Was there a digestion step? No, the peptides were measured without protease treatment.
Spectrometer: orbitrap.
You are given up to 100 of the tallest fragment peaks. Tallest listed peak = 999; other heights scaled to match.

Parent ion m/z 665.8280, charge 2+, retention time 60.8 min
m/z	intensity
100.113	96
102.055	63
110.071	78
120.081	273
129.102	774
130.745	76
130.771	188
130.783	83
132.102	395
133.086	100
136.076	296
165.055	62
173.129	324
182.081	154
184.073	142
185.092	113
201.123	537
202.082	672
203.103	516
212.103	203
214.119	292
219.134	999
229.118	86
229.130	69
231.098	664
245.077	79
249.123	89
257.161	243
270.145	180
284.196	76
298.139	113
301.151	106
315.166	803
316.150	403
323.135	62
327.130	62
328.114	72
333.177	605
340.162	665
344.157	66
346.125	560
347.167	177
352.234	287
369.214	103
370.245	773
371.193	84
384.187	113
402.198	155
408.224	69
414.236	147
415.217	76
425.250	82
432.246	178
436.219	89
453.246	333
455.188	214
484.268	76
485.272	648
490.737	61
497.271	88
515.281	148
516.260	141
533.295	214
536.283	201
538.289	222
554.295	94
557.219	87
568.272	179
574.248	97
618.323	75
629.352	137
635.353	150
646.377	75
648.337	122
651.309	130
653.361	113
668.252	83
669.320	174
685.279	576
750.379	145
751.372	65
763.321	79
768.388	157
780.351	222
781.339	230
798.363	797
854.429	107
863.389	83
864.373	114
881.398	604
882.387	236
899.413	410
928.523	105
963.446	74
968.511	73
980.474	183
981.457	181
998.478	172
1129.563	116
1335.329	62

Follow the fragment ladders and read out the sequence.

From precursor m/z 665.8280 and charge 2+, the neutral mass comes to 1329.641 Da.

y series (read from the C-terminus; start 19.018, water plus a proton):
y1 132.102: +113.084 = L/I
y2 219.134: +87.032 = S
y3 333.177: +114.043 = N
y4 432.246: +99.069 = V
y5 533.295: +101.049 = T
y6 646.377: +113.082 = L/I
Last y -> MH+ (whole peptide): 684.27 = an unread stretch

b ions, from the N-terminus, starting at a proton (1.007):
b2 231.098: +230.091 = a gap that fits E + T, or M + V (order open)
b3 346.125: +115.027 = D
b5 557.219: +211.094 = a gap that fits N + P (order open)
b6 685.279: +128.060 = Q
b7 798.363: +113.084 = L/I
b8 899.413: +101.050 = T
b9 998.478: +99.065 = V
Whole peptide (MH+, less water) minus the last b ion: 314.16 = a gap that fits K + W (order open)

Combined: [230.091 Da]D[211.094 Da]QLTVNSL. These steps give only the mass of each gap. Any L could be I.

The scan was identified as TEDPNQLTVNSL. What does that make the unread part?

- TE: calculated 230.090, observed 230.091
- PN: calculated 211.096, observed 211.094
Peptide mass: 1329.641 Da (calculated).

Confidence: secure, 99%
Annotation:
132.102,y1
219.134,y2
333.177,y3
432.246,y4
533.295,y5
646.377,y6
231.098,b2
346.125,b3
557.219,b5
685.279,b6
798.363,b7
899.413,b8
998.478,b9
201.123,y2-H2O
315.166,y3-H2O
316.150,y3-NH3
414.236,y4-H2O
415.217,y4-NH3
515.281,y5-H2O
629.352,y6-NH3
968.511,y9-NH3
328.114,b3-H2O
668.252,b6-NH3
780.351,b7-H2O
781.339,b7-NH3
881.398,b8-H2O
882.387,b8-NH3
980.474,b9-H2O
981.457,b9-NH3
203.103,a2
184.073,int NS-H2O
202.082,int NS
212.103,int PN
214.119,int VN
245.077,int ED
301.151,int VNS
327.130,int DPN
340.162,int PNQ
402.198,int TVNS
453.246,int PNQL
455.188,int DPNQ
554.295,int PNQLT
653.361,int PNQLTV
102.055,E immonium